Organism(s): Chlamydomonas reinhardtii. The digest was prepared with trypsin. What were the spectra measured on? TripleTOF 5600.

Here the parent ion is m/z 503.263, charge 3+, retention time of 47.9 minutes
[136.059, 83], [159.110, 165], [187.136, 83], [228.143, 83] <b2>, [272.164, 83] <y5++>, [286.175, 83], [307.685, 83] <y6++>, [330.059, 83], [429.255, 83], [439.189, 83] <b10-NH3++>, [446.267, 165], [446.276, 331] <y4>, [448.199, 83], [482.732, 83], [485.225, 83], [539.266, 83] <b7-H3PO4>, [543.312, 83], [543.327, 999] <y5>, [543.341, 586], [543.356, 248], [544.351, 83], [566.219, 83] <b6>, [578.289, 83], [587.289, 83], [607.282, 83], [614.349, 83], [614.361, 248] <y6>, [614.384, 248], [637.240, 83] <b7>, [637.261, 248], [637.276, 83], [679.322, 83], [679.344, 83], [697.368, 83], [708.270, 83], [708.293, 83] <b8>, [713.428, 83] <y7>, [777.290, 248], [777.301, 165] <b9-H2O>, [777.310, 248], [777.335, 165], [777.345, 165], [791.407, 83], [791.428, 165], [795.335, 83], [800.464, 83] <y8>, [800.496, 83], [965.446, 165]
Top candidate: RAS[Phospho]GGGAASVAPSALR (90%)
Mods: phosphorylation on S3
Chemical formula: C58H103N22O23P
Monoisotopic mass: 1506.7304 Da
Bonds covered: 8 of 15
Protein: Uncharacterized protein (CHLRE_01g025400v5, A0A2K3E6E5)
Location: 1578-1593
Organism: Chlamydomonas reinhardtii